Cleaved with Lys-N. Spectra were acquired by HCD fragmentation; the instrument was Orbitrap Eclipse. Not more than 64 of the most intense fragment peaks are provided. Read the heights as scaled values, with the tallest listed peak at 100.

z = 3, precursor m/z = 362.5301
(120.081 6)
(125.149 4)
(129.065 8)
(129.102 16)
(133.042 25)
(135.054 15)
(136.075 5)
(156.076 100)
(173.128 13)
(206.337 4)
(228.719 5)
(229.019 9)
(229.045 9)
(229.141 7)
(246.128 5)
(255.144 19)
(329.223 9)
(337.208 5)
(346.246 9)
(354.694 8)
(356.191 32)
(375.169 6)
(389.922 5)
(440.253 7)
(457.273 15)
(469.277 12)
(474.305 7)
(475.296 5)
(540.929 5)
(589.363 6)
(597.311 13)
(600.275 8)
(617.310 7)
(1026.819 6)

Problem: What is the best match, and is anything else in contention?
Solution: KSIQC(cam)LTVH
ID confidence: very strong, 99%
Alternatives: nothing close

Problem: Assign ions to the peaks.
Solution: {"y1": 156.076, "y2": 255.144, "y3": 356.191, "y4": 469.277, "b3": 329.223, "b4": 457.273, "b4++": 229.141, "b5": 617.310, "b4-NH3": 440.253, "b5-NH3": 600.275, "int(C(cam)LT)": 375.169, "immonium C(cam)": 133.042}

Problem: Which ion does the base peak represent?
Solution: Ion: y1. m/z: 156.076. Corresponds to the last residue (H), charge 1+.

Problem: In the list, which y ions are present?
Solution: y1, y2, y3 and y4.

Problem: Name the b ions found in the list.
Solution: b3, b4 and b5.

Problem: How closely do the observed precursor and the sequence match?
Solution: Computed m/z 362.5306, giving -1.3 ppm error.